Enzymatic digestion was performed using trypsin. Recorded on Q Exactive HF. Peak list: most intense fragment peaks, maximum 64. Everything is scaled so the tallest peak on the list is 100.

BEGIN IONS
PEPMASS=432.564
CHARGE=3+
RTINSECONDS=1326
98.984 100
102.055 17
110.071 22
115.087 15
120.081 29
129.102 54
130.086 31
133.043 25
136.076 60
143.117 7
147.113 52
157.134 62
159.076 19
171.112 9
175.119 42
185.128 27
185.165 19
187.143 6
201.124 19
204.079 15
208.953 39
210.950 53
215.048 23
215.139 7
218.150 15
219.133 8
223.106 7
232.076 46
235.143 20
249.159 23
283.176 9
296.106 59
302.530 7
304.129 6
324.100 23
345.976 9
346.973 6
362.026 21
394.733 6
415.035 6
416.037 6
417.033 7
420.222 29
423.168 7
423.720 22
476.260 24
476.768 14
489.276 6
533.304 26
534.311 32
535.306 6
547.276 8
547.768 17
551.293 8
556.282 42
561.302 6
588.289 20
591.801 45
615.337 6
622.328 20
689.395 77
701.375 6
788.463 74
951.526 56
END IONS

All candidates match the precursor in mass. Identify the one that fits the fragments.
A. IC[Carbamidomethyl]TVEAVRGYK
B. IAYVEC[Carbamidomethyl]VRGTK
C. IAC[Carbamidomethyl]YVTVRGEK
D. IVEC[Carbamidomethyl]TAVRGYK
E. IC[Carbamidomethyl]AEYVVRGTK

Answer C: IAC[Carbamidomethyl]YVTVRGEK.

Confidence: confident, 99%
What each peak is:
ion	m/z
immonium E	102.055
y1-H2O	129.102
y1-NH3	130.086
immonium C(cam)	133.043
immonium Y	136.076
y1	147.113
a2	157.134
b2	185.128
y7(2+)	394.733
internal C[Carbamidomethyl]YV	423.168
y4	489.276
y9-H2O(2+)	547.276
y9-NH3(2+)	547.768
y9(2+)	556.282
y10(2+)	591.801
y6	689.395
y7	788.463
y8	951.526